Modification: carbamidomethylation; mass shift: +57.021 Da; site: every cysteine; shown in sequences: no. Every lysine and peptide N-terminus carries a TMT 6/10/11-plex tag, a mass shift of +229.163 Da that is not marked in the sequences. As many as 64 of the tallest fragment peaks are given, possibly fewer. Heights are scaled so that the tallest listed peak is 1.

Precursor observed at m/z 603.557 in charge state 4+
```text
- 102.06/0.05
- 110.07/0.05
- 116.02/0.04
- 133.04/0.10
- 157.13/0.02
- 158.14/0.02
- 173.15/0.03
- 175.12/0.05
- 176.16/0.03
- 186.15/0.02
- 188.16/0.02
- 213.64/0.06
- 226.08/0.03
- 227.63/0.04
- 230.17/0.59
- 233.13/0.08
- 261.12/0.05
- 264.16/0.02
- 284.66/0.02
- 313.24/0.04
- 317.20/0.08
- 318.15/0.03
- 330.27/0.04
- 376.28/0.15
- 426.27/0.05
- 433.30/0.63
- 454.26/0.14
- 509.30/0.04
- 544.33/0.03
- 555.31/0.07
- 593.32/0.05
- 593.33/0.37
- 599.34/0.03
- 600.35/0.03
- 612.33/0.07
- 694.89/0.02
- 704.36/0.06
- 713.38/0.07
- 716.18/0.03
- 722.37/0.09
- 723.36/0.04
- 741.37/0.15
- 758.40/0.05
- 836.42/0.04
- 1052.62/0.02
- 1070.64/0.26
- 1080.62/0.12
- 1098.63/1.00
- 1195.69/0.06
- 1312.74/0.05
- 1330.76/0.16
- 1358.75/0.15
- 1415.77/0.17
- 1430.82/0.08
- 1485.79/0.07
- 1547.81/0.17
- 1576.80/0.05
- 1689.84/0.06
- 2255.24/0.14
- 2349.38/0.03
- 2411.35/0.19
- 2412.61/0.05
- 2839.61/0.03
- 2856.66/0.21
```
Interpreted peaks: 376.28 (y1 +K), 433.30 (y2 +G), 593.33 (y3 +C), 722.37 (y4 +E), 836.42 (y5 +N), 317.20 (b1 +S), 454.26 (b2 +H), 227.63 (b2(2+)), 555.31 (b3 +T), 612.33 (b4 +G), 741.37 (b5 +E), 1098.63 (b6 +K), 1195.69 (b7 +P), 1358.75 (b8 +Y), 1415.77 (b9 +G), 1689.84 (b11 +CN), 704.36 (y4-H2O), 723.36 (b5-H2O), 1080.62 (b6-H2O), 426.27 (a2), 713.38 (a5), 1070.64 (a6), 1330.76 (a8), 233.13 (int(PY-CO)), 261.12 (int(PY)), 318.15 (int(PYG)), 544.33 (int(GEK)), 102.06 (imm(E)), 110.07 (imm(H)), 133.04 (imm(C(cam))), 230.17 (intact tag)
Top hit: SHTGEKPYGCNECGK
Match confidence: secure
Modifications: only the fixed ones
Formula: C93[13C]12H166N25[15N]3O32S2
Share of listed intensity explained: 74%
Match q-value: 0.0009
Observed mass: 2410.199 Da
Residues whose order the peaks leave open: none

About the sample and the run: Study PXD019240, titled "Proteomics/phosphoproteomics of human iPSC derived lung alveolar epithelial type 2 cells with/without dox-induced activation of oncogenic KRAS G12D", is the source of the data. Sample organism: Homo sapiens. Recorded for this sample: strain: iPSC line with NKX2-1 GFP and SFTPC tdTomato reporters; material: iPSC-derived alveolar epithelial type 2 cells; genotype: doxycycline-inducible KRAS G12D in AAVS1; extract: whole proteome; tmt mix: doxycycline vs vehicle. Protease: trypsin. MS used: Q Exactive HF-X. Multiply charged fragments may be listed at their singly charged m/z, since the data were charge-deconvoluted.